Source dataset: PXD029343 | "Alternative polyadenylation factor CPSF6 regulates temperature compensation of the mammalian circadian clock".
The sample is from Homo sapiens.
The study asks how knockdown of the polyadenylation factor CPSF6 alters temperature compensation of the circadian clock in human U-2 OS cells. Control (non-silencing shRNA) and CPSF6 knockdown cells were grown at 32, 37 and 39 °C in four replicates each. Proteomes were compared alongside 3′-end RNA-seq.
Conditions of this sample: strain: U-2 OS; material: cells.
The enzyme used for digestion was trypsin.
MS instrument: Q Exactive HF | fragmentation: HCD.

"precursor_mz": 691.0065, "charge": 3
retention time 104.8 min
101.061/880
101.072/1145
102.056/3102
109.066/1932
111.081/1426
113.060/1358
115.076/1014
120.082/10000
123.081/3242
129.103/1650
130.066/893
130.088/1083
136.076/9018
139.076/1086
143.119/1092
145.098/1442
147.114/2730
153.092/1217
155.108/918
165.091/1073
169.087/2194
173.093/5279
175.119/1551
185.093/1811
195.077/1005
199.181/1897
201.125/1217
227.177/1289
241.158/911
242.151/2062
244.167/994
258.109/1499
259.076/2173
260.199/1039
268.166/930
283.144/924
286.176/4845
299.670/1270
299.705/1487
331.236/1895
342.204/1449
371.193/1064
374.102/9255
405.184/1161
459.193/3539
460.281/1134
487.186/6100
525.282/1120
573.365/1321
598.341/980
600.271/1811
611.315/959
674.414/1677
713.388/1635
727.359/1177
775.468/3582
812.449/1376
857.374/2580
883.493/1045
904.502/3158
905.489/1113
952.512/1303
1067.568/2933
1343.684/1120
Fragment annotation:
| m/z | ion |
|---|---|
| 147.11 | y1 +K |
| 260.20 | y2 +L |
| 331.24 | y3 +A |
| 460.28 | y4 +E |
| 573.37 | y5 +L |
| 674.41 | y6 +T |
| 775.47 | y7 +T |
| 904.50 | y8 +E |
| 1067.57 | y9 +Y |
| 1343.68 | y11 +EF |
| 259.08 | b2 +(pyro)-QM(ox) |
| 374.10 | b3 +D |
| 487.19 | b4 +L |
| 600.27 | b5 +L |
| 857.37 | b7 +QE |
| 129.10 | y1-18 |
| 130.09 | y1-17 |
| 525.28 | y9-18^2 |
| 727.36 | y12-18^2 |
| 195.08 | b2-64 |
| 459.19 | a4 |
| 199.18 | LL-28 internal |
| 227.18 | LL internal |
| 242.15 | LQ internal |
| 258.11 | QE internal |
| 342.20 | DLL internal |
| 371.19 | LQE internal |
| 101.07 | immonium Q |
| 102.06 | immonium E |
| 120.08 | immonium F |
| 136.08 | immonium Y |
Suggested sequence: (pyro)-QM(ox)DLLQEFYETTLEALK
Confidence: 0.99
Modifications: cyclisation to pyroglutamate on the N-terminus and oxidation on M2 | Formula: C93H143N19O32S | Calculated monoisotopic mass: 2069.9867 Da | Error: +5.3 ppm | Explained intensity: 63% | Cleavages seen: 15 of 16 | From protein: COP9 signalosome complex subunit 2 (COPS2, P61201) | Taxon: Homo sapiens | Measured neutral mass: 2069.998 Da